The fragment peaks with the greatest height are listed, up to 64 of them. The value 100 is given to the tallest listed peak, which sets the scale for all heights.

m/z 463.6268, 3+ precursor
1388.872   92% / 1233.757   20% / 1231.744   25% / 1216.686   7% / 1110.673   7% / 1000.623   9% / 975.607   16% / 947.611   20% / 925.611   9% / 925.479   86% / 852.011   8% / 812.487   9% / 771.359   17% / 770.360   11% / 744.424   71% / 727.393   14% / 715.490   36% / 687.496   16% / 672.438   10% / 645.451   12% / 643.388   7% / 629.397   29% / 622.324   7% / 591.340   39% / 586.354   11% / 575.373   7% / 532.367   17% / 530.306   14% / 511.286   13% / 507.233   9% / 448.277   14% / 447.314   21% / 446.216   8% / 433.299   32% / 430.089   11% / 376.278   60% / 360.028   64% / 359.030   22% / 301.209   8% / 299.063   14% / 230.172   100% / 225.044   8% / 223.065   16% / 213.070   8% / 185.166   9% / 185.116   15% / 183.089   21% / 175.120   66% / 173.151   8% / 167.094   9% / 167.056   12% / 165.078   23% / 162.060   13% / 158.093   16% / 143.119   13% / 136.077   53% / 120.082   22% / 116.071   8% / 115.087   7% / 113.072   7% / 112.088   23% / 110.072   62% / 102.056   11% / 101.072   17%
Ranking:
1. RK[+229.1629]DDIVGK[+229.1629] - 99%
Chemical formula: C55[13C]8H111N15[15N]2O17
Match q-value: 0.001
Source protein: Dihydrolipoyl dehydrogenase (odhL, P52992)
Residues: 96-103
Precursor neutral mass: 1387.859 Da
Assignments:
ion	m/z
y1+ +K[+229.1629]	376.278
y2+ +G	433.299
y3+ +V	532.367
y4+ +I	645.451
b3+ +RK[+229.1629]D	629.397
b4+ +D	744.424
b4-NH3+	727.393
precursor+	1388.872
R-NH3 immonium	112.088
intact tag	230.172

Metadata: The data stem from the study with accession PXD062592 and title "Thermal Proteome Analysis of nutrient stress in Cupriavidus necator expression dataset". Organism: Cupriavidus necator H16. Cells lysed in urea or heated over a 30–100 °C gradient then lysed; tryptic digestion, TMT-10plex labelling for thermal profiling; nano-LC C18, 300 min gradient; Q Exactive positive mode, top-12 DDA HCD; MaxQuant search. Sample details: strain: H16; material: cells. The digesting enzyme was trypsin. Mass spectrometer used: Q Exactive. These are deconvoluted peaks, so an ion of higher charge, the precursor included, can appear at its 1+ m/z.